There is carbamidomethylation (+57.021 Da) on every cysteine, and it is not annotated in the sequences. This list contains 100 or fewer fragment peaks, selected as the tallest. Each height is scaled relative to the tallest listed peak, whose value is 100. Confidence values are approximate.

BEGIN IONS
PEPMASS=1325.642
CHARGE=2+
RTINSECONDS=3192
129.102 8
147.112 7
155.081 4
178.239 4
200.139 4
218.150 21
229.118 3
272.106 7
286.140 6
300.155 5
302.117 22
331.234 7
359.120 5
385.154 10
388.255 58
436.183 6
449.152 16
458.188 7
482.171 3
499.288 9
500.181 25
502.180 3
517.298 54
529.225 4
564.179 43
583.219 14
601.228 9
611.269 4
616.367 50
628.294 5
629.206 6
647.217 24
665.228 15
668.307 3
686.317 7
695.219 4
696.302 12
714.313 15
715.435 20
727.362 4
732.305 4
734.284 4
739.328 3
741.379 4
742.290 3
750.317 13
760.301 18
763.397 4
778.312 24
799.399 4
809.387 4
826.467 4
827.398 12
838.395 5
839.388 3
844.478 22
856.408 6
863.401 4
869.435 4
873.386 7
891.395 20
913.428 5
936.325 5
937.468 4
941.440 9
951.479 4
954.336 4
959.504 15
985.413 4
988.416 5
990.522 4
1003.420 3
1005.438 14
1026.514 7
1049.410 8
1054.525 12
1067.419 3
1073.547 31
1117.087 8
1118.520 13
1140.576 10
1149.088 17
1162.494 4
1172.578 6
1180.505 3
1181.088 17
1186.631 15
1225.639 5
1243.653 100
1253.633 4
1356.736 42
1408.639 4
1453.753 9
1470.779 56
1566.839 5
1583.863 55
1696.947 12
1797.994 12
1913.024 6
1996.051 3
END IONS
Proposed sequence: ASMPGM(ox)M(ox)DTILNLGLNDEVVEGLAK
ID confidence: very strong, 98%
Other possibilities: n/a
Intensity explained: 67%
Annotated peaks:
1243.653: y12
388.255: y4
1470.779: y14
1583.863: y15
517.298: y5
616.367: y6
564.179: int(PGM(ox)M(ox)D)
1356.736: y13
1073.547: y10
302.117: int(PGM(ox))
844.478: y8
218.150: y2
715.435: y7
1149.088: y22-CH4SO++
1181.088: y22++
449.152: int(PGM(ox)M(ox))
1186.631: y11
959.504: y9
665.228: int(PGM(ox)M(ox)DT)
1797.994: y17
1696.947: y16
1453.753: y14-NH3
499.288: y5-H2O
1049.410: b10-H2O
129.102: y1-H2O
147.112: y1
458.188: int(NDEV)
272.106: b3-H2O
331.234: y3
1172.578: y22-NH3++
286.140: int(VEG)
1913.024: y18
359.120: int(NDE)
1225.639: y12-H2O
1566.839: y15-NH3
300.155: int(EGL)
936.325: b9-H2O
826.467: y8-H2O
155.081: int(PG)
1162.494: b11-H2O
200.139: y2-H2O
954.336: b9
1003.420: b10-CH4SO
1180.505: b11
229.118: int(EV)
1067.419: b10
1996.051: y19-CH4SO

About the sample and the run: Sample source (organism): Prevotella intermedia ATCC 25611 = DSM 20706. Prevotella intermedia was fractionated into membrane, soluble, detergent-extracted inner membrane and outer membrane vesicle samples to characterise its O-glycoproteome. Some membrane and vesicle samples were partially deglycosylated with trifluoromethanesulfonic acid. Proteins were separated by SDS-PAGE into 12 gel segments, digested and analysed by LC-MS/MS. Experimental condition: strain: ATCC 25611. The protein sample was treated with trypsin for digestion. Instrument: Orbitrap Fusion Lumos; fragmentation: HCD.